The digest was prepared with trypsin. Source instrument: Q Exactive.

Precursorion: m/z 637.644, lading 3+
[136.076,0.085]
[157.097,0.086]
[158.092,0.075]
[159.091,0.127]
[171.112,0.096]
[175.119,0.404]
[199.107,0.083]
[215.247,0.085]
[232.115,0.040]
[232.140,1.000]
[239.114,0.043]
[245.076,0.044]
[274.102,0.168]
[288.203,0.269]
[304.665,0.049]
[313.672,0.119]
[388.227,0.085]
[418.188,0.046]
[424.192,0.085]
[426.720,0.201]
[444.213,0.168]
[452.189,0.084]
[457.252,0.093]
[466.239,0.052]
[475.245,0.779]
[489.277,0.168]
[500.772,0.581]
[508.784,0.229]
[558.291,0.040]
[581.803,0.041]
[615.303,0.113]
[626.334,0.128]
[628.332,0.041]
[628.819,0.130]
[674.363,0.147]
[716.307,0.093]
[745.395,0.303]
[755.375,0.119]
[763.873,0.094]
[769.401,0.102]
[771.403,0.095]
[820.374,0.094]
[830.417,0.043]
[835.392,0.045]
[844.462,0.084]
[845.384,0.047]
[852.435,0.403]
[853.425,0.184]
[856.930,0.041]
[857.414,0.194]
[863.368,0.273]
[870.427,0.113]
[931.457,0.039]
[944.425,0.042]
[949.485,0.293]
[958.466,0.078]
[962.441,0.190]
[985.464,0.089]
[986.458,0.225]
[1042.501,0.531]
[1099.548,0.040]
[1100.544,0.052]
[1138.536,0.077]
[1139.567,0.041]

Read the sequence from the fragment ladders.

The neutral mass calculated from the precursor m/z 637.644 and charge 3+ is 1909.910 Da.

y ladder, read from the C-terminal end, beginning with water plus a proton (19.018):
y1 175.119: +156.101 = R
y? 388.227: +213.108 = possibly G + R, or N + V
y? 489.277: +101.050 = T
y? 626.334: +137.057 = H
y? 755.375: +129.041 = E
y? 852.435: +97.060 = P
y? 949.485: +97.050 = P
Spacing between the final y ion and MH+: 961.43 = a gap of unknown composition

b-ion series, N-terminus onward, starting at 1.007 (a proton):
b? 452.189: +451.182 = a gap of unknown composition
b? 716.307: +264.118 = possibly T + Y
b? 863.368: +147.061 = F
b? 962.441: +99.073 = V

These steps get as far as [gap 451.182][gap 264.118]FVPPEHT[gap 213.108]R, leaving the gaps open.

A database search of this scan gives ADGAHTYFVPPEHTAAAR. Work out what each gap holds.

ADGAH weighs 451.182, for the gap of 451.182.
TY weighs 264.111, for the gap of 264.118.
AAA weighs 213.111, for the gap of 213.108.
The whole peptide comes to 1909.907 Da, against 1909.910 measured.

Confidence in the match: 0.99
Peaks accounted for:
m/z 175.119: y1
m/z 388.227: y4
m/z 489.277: y5
m/z 626.334: y6
m/z 313.672: y6++
m/z 755.375: y7
m/z 852.435: y8
m/z 426.720: y8++
m/z 949.485: y9
m/z 475.245: y9++
m/z 452.189: b5
m/z 716.307: b7
m/z 863.368: b8
m/z 962.441: b9
m/z 158.092: y1-NH3
m/z 304.665: y6-H2O++
m/z 466.239: y9-H2O++
m/z 944.425: b9-H2O
m/z 1138.536: b11-H2O
m/z 424.192: a5
m/z 136.076: imm Y